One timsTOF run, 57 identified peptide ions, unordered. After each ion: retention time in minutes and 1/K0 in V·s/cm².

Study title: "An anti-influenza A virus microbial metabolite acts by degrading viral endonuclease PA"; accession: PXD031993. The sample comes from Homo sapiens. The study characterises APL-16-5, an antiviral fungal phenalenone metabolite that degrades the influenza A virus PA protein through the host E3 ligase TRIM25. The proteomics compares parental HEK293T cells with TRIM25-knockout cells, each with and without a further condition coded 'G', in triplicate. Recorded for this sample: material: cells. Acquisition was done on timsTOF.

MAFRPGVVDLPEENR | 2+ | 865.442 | 45.3 min | 1.098
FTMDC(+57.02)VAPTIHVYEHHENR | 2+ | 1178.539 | 37.4 min | 1.269
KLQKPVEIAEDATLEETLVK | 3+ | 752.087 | 50.2 min | 0.952
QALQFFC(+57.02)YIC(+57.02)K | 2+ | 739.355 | 68.4 min | 1.025
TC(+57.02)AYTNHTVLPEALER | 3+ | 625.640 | 37.8 min | 0.863
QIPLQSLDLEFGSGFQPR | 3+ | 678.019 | 79.7 min | 0.965
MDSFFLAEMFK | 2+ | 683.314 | 84.6 min | 0.975
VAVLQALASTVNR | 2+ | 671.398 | 63.8 min | 0.984
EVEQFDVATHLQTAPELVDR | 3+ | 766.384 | 56.4 min | 0.929
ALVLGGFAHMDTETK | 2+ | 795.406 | 48.7 min | 1.139
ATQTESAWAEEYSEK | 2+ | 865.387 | 30.0 min | 1.089
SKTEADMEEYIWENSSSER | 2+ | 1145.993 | 45.9 min | 1.221
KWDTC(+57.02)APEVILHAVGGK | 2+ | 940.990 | 56.1 min | 1.213
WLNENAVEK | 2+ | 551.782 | 25.2 min | 0.905
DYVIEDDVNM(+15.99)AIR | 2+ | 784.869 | 52.7 min | 1.034
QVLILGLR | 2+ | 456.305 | 56.0 min | 0.842
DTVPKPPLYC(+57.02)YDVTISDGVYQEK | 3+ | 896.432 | 60.9 min | 1.012
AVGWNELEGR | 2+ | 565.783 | 37.2 min | 0.885
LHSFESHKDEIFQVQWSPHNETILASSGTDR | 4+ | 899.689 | 49.4 min | 1.104
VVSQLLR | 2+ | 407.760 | 25.5 min | 0.777
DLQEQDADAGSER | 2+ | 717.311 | 9.9 min | 0.993
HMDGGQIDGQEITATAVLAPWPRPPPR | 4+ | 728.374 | 61.1 min | 1.032
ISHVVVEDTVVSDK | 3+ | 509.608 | 25.5 min | 0.792
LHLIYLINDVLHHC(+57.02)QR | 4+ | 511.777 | 68.5 min | 0.825
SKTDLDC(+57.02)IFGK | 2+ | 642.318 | 38.5 min | 0.977
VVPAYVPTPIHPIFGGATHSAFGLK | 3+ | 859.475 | 65.6 min | 1.070
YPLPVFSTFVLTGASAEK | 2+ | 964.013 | 84.5 min | 1.167
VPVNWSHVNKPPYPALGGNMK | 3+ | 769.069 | 42.7 min | 0.975
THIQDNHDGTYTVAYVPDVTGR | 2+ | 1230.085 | 37.6 min | 1.328
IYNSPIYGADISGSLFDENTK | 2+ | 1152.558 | 68.7 min | 1.283
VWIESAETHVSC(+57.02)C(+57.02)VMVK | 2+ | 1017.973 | 45.8 min | 1.280
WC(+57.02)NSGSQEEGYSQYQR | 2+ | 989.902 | 20.4 min | 1.132
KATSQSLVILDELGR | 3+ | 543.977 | 54.6 min | 0.805
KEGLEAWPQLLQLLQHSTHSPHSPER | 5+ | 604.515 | 68.4 min | 0.870
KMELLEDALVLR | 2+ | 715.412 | 64.3 min | 1.029
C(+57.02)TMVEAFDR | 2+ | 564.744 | 33.3 min | 0.899
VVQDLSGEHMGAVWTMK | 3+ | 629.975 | 47.8 min | 0.922
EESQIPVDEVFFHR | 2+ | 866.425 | 57.3 min | 1.101
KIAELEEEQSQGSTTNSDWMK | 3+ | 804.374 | 34.3 min | 0.949
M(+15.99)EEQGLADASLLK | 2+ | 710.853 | 41.1 min | 1.013
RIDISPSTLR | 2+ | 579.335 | 29.0 min | 0.934
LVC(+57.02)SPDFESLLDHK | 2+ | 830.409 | 59.1 min | 1.119
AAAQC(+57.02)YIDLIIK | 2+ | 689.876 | 68.3 min | 1.007
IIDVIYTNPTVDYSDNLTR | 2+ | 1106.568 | 64.6 min | 1.238
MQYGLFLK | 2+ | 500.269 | 54.0 min | 0.862
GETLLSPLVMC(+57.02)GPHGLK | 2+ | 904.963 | 60.1 min | 1.188
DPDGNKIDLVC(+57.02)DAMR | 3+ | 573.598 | 43.0 min | 0.815
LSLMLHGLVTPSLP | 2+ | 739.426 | 80.8 min | 1.014
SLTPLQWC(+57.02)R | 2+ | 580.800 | 47.9 min | 0.901
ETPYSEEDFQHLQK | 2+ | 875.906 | 29.6 min | 1.102
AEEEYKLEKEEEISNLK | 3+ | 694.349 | 27.7 min | 0.938
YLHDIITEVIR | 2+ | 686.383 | 57.5 min | 1.002
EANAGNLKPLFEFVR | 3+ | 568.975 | 63.5 min | 0.830
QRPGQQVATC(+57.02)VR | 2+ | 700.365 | 8.2 min | 0.982
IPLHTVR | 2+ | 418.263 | 30.0 min | 0.822
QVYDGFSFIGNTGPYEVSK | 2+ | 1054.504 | 67.1 min | 1.197
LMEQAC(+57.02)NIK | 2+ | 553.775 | 17.1 min | 0.880